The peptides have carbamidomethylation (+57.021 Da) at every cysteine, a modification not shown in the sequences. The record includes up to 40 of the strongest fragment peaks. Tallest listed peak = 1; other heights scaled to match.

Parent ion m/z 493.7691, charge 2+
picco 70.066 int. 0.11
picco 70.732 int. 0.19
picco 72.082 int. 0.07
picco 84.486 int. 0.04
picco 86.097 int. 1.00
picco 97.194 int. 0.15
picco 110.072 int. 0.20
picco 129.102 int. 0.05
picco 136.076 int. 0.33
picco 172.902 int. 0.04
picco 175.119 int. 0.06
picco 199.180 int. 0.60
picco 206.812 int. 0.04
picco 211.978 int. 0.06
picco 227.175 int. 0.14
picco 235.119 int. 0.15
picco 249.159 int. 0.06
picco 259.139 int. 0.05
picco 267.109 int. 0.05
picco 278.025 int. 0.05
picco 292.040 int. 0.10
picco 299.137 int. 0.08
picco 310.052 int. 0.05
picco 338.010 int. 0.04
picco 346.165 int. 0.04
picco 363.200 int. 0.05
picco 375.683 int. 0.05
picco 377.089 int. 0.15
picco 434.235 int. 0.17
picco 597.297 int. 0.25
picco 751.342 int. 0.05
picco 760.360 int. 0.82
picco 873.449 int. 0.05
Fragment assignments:
- L/I immonium, 86.097
- Y immonium, 136.076
- y1, 175.119
- a2, 199.180
- b2, 227.175
- y2-NH3, 259.139
- y3, 363.200
- y4, 434.235
- y5, 597.297
- y6, 760.360
- y7, 873.449
What it could be:
1. LIYYASTR (confident, 99%)
Monoisotopic mass: 985.5233 Da; Error: +0.4 ppm; Backbone bonds with an ion: 6 of 7; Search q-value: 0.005; Precursor neutral mass: 985.524 Da; Residues whose order the peaks leave open: S6-T7

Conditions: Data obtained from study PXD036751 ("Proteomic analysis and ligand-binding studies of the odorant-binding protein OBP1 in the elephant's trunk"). Sampled organism(s): Loxodonta africana. Protein cleavage by trypsin. Mass spectrometer Q Exactive Plus, fragmentation HCD.